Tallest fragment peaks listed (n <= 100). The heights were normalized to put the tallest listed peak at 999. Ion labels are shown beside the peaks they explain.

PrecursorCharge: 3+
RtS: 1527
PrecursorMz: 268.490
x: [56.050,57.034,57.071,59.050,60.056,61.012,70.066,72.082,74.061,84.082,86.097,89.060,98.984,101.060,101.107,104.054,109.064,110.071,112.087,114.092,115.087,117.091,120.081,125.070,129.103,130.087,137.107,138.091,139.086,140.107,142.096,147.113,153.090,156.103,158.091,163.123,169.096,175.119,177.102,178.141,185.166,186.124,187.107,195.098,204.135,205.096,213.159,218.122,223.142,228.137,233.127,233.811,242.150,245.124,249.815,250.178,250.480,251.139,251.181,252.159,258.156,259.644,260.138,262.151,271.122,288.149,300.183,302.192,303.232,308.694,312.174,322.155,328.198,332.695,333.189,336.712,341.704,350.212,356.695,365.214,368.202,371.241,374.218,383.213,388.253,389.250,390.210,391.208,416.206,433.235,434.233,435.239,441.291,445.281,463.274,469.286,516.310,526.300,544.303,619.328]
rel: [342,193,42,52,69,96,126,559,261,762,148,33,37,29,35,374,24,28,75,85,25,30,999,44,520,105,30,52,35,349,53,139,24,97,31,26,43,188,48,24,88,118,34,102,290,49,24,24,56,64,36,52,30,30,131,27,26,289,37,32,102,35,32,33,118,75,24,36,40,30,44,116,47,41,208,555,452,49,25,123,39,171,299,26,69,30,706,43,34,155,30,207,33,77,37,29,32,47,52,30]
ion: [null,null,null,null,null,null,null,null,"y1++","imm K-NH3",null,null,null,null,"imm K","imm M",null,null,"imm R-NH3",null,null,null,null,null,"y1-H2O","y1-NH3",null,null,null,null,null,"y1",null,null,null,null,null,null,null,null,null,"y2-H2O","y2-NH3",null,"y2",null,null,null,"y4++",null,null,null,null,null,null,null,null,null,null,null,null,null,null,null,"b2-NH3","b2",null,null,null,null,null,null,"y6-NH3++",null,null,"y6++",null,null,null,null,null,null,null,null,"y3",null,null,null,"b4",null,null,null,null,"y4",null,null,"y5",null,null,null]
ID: MRAGK[Propionyl]GK
Match probability: 90%
Molecular formula: C33H62N12O9S
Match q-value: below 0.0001
Source protein: Large ribosomal subunit protein uL4 (RPL4, P36578)
Order not shown by the fragments: none

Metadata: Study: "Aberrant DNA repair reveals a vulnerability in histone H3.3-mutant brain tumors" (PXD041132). The biological source of the sample is Homo sapiens. Sample conditions: strain: U2OS; material: cells (histone gel bands from total extract). Digestion enzyme: trypsin. Instrument: Q Exactive HF (fragmentation by HCD).